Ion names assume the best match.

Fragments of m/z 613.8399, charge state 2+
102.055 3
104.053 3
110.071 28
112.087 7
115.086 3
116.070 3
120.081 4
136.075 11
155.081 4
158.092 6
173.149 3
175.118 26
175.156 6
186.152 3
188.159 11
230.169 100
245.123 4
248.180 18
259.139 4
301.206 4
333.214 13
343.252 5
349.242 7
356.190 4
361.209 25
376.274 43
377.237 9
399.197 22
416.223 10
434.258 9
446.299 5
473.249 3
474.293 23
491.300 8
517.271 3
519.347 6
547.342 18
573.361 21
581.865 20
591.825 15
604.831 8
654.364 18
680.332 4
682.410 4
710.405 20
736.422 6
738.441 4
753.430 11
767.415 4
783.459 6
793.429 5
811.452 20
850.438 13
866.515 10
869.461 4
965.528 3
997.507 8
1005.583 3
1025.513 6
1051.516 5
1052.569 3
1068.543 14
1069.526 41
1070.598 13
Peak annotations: 230.169 is cleaved tag; 175.118 is y1; 399.197 is y4-NH3; 811.452 is b5; 710.405 is b4; 547.342 is b3; 850.438 is y8; 136.075 is imm. Y; 416.223 is y4; 377.237 is b1; 434.258 is b2; 604.831 is precursor-H2O²⁺; 349.242 is a1; 112.087 is imm. R-NH3; 158.092 is y1-NH3; 783.459 is a5; 519.347 is a3; 680.332 is y6; 120.081 is imm. F; 259.139 is y5²⁺; 682.410 is a4; 245.123 is y2-NH3; 965.528 is b7; 517.271 is y5
Proposed peptides:
- [TMT6plex]-FGLYTPGSR 99%
Elemental formula: C54[13C]4H88N13[15N]O15
Precursor error: -0.5 ppm
Matched intensity: 43%
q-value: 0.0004
From protein: coproporphyrinogen oxidase (NEMVEDRAFT_v1g229388, A7S4S5)
Protein positions: 272-280
Precursor neutral mass: 1225.665 Da
Order not shown by the fragments: P6-G7

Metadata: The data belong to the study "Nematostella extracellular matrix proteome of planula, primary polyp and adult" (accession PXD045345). Organism: Nematostella vectensis. The sample: material: decellularized mesoglea (extracellular matrix). The peptides result from digestion with trypsin. Instrument | Q Exactive.